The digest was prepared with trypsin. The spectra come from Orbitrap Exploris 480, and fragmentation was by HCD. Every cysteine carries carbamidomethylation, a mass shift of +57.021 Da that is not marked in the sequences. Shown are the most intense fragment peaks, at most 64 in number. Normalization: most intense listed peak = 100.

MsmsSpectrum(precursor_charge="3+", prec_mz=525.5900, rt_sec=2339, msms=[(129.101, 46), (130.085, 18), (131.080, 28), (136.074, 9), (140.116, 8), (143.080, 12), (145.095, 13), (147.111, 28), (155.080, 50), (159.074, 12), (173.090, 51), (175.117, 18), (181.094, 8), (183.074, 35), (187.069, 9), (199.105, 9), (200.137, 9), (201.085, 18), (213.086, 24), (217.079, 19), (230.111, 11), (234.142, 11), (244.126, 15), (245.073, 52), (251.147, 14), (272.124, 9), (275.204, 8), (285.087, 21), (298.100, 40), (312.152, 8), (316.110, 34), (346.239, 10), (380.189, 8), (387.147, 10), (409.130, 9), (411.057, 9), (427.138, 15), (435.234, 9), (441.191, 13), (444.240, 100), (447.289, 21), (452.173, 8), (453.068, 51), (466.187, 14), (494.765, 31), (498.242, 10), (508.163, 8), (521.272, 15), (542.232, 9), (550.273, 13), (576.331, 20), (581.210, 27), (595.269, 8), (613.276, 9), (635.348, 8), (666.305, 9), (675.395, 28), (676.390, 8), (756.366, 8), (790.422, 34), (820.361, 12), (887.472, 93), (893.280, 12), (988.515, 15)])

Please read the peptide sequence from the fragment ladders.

Neutral precursor mass: 1573.748 Da, from m/z 525.5900 at charge 3+.

Take water plus a proton (19.018) as the start and read the y series from the C-terminus:
y1 147.111: +128.093 = K
y2 275.204: +128.093 = K
y3 346.239: +71.035 = A
y4 447.289: +101.050 = T
y5 576.331: +129.042 = E
y6 675.395: +99.064 = V
y7 790.422: +115.027 = D
y8 887.472: +97.050 = P
y9 988.515: +101.043 = T
Remaining mass between the last y ion and MH+: 586.24 = an unresolved gap

b series, reading in from the N-terminus, initial value a proton (1.007):
b2 201.085: +200.078 = a gap (could be A + E, in either order)
b3 316.110: +115.025 = D

Between the cleavages of b 316.110 and y 988.515, by the precursor mass: 271.14 = a gap (could be D + R, in either order)

The steps fix {200.078}D{271.14}TPDVETAKK, where a mass stands for residues that they leave open.

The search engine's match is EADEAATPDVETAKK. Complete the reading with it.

EA accounts for the 200.078 gap (calc. 200.080).
EAA accounts for the 271.14 gap (calc. 271.117).
Total: 1573.747 Da calculated, 1573.748 Da from the precursor.

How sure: very strong, 99%
Annotated peaks: y1+ (147.111) | y2+ (275.204) | y3+ (346.239) | y4+ (447.289) | y5+ (576.331) | y6+ (675.395) | y7+ (790.422) | y8+ (887.472) | y8++ (444.240) | y9+ (988.515) | y9++ (494.765) | b2+ (201.085) | b3+ (316.110) | y1-H2O+ (129.101) | y1-NH3+ (130.085) | y8-H2O++ (435.234) | y10-H2O++ (521.272) | b2-H2O+ (183.074) | b3-H2O+ (298.100) | b4-H2O+ (427.138) | a2+ (173.090) | internal AA (143.080) | internal AD-CO (159.074) | internal TP-H2O (181.094) | internal AD (187.069) | internal TP (199.105) | internal AK (200.137) | internal PD (213.086) | internal DE-CO (217.079) | internal AAT (244.126) | internal DE (245.073) | internal PDV (312.152) | internal ADEA (387.147) | internal PDVE (441.191) | internal PDVETA (613.276)